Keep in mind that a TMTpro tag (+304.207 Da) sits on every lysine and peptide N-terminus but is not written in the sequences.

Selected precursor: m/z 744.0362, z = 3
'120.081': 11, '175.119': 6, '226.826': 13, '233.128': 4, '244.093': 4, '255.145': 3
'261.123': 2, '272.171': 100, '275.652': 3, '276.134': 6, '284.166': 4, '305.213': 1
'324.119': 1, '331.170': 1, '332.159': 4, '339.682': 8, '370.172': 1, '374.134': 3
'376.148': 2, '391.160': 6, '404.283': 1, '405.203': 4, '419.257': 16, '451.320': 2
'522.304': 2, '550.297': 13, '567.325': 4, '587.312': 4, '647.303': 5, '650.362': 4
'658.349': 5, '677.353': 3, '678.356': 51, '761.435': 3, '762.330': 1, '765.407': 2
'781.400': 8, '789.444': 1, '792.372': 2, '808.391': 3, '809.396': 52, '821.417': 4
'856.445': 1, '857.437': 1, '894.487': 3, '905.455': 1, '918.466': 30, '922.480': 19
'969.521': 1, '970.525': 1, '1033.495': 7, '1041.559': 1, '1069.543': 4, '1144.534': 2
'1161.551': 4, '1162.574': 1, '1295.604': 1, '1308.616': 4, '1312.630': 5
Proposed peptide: NMQMIFQDPYASLDPR
Assignment confidence: 99%
Lower-ranked matches: none in contention
Calculated monoisotopic mass: 2229.0883 Da
Intensity explained: 86%
Bonds covered: 13 of 15
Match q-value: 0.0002
Species: Bdellovibrio bacteriovorus
Order not shown by the fragments: S12-D14
Fragment annotation: y(2)+ at 272.171; b(4)+ at 809.396; b(3)+ at 678.356; y(8)+ at 918.466; b(5)+ at 922.480; b(1)+ at 419.257; b(2)+ at 550.297; imm(F) at 120.081; a(4)+ at 781.400; y(9)+ at 1033.495; y(1)+ at 175.119; internal FQ at 276.134; internal FQD at 391.160; y(6)+ at 658.349; b(8)+ at 1312.630; internal PYASLD at 647.303; internal PY-CO at 233.128; y(5)+ at 587.312; a(3)+ at 650.362; b(6)+ at 1069.543; y(11)+ at 1308.616; internal PYA at 332.159; internal QD at 244.093; y(7)+ at 821.417; y(10)+ at 1161.551; a(5)+ at 894.487; y(2)-NH3+ at 255.145; a(2)+ at 522.304; internal PY at 261.123; b(4)-NH3+ at 792.372; y(10)-NH3+ at 1144.534; internal DPY at 376.148; a(6)+ at 1041.559; y(3)-NH3+ at 370.172; whole tag at 305.213; b(5)-NH3+ at 905.455; b(8)-NH3+ at 1295.604

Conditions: Sample species: Bdellovibrio bacteriovorus HD100. The sample: strain: HD100 and K-12 MG1655; material: cell pellet; genotype: wild type; medium: Ca/HEPES buffer. Digestion was done with trypsin. MS used: Orbitrap Fusion Lumos.